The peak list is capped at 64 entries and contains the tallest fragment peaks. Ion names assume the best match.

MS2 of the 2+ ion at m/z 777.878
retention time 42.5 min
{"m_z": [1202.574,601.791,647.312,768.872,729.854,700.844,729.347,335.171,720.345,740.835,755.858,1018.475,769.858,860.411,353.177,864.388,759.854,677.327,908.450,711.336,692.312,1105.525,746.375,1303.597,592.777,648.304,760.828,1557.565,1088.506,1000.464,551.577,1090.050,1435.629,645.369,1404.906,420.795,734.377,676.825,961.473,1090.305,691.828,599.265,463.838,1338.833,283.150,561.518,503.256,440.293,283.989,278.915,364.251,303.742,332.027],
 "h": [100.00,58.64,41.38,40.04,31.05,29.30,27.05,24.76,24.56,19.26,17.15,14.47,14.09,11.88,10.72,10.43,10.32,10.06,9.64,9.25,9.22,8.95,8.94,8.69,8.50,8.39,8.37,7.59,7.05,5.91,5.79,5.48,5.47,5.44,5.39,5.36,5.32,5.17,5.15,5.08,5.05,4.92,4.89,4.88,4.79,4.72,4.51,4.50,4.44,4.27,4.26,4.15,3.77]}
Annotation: 503.256 y5, 647.312 y7, 746.375 y8, 860.411 y9, 961.473 y10, 1018.475 y11, 1105.525 y12, 1202.574 y13, 601.791 y13^2, 700.844 y15^2, 729.347 y16^2, 353.177 b4, 908.450 b10, 676.825 b15^2, 720.345 b16^2, 1000.464 y11-H2O, 1088.506 y12-NH3, 592.777 y13-H2O^2, 691.828 y15-H2O^2, 335.171 b4-H2O, 677.327 b8-H2O, 711.336 b16-H2O^2, 768.872 precursor-H2O^2, 729.854 y16^2 13C
Ranked matches:
* PGPTPSGTNVGSSGRSP	99%
Elemental formula: C63H103N21O25 | Monoisotopic mass: 1553.7434 Da | Species: Homo sapiens | Observed mass: 1553.741 Da | Stretches of unproven order: P3-T4, G11-S12, S13-R15

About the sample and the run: Sample: Homo sapiens. Cell lysis, HLA class I capture with W6/32 or HLA-DR capture with L243 on Protein A Sepharose, acetic acid elution, MWCO filtration, C18 StageTip desalting; nanoLC-MS/MS on in-house C18 columns, Orbitrap Elite (patients) or Fusion Lumos (cell lines). Sample conditions: material: peripheral blood mononuclear cells; clinical group: acute myeloid leukemia; extract: HLA-bound peptides (immunoprecipitation). Measurement was carried out with no protease digestion. Fragment ions were generated by CID.